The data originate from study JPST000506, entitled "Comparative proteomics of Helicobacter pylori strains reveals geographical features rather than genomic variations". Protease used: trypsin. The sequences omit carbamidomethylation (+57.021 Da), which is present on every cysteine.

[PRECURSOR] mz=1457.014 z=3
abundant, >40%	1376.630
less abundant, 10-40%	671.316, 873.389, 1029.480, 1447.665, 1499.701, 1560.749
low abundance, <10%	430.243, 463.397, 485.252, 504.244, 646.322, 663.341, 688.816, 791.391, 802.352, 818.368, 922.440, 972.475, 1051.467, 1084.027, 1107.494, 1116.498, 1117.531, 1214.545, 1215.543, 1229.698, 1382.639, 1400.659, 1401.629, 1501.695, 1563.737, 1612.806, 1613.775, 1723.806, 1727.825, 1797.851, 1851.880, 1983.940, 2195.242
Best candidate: KLEEYGAMEYSVVINASASDSAAMQYLAPYSGVAMGEYFR [99%]
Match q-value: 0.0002 | Source protein: ATP synthase subunit alpha (atpA, P55987) | Position in protein: 212-251 | Observed mass: 4368.020 Da
Interpreted peaks:
485.25 y3
671.32 y5
802.35 y6
873.39 y7
972.48 y8
1029.48 y9
1116.50 y10
1376.63 y12
688.82 y12^2
1447.67 y13
1560.75 y14
1723.81 y15
1851.88 y16
663.34 b5
791.39 b7
922.44 b8
1051.47 b9
1214.55 b10
1400.66 b12
1499.70 b13
1612.81 b14
1797.85 b16
1382.64 b12-H2O
504.24 int PYSGV